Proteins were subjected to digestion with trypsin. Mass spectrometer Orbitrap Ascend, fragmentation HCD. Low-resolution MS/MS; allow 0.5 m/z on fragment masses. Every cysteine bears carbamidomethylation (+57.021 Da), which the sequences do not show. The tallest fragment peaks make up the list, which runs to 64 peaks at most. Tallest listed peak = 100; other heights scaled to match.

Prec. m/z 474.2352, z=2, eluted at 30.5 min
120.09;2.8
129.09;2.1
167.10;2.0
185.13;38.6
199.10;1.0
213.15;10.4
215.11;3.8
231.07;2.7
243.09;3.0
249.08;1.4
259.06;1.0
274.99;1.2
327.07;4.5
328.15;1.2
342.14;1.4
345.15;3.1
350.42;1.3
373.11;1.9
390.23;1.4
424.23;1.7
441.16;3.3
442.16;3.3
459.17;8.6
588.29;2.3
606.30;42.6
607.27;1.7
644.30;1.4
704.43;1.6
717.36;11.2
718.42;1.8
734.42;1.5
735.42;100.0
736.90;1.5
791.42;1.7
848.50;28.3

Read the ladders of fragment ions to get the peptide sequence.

In neutral form, the 2+ precursor at m/z 474.2352 has a mass of 946.456 Da.

Series: y; read from: C-terminus; start: water plus a proton (19.018):
y2 345.15: +326.13 = possibly Y + Y
y3 459.17: +114.02 = N
y4 606.30: +147.13 = F
y5 735.42: +129.12 = E
y6 848.50: +113.08 = L/I
Interval from the last y ion to the full peptide (MH+): 98.96 = V

What the steps support is VLEFN<gap 326.13>; they leave the rest open. Read L as L or I.

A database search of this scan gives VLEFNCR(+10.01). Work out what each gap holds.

326.13 = C(+57.02)R(+10.01) (calculated 326.140)
Its calculated mass is 946.457 Da, and the precursor gives 946.456.

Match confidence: 99%
Fragment ions: [(735.42, "y5"), (606.30, "y4"), (185.13, "y1 or a2"), (848.50, "y6"), (717.36, "y5-H2O"), (213.15, "b2"), (459.17, "y3"), (327.07, "y2-H2O"), (441.16, "y3-H2O"), (345.15, "y2"), (120.09, "immonium F"), (588.29, "y4-H2O"), (167.10, "y1-H2O"), (718.42, "y5-H2O isotope"), (607.27, "y4 isotope")]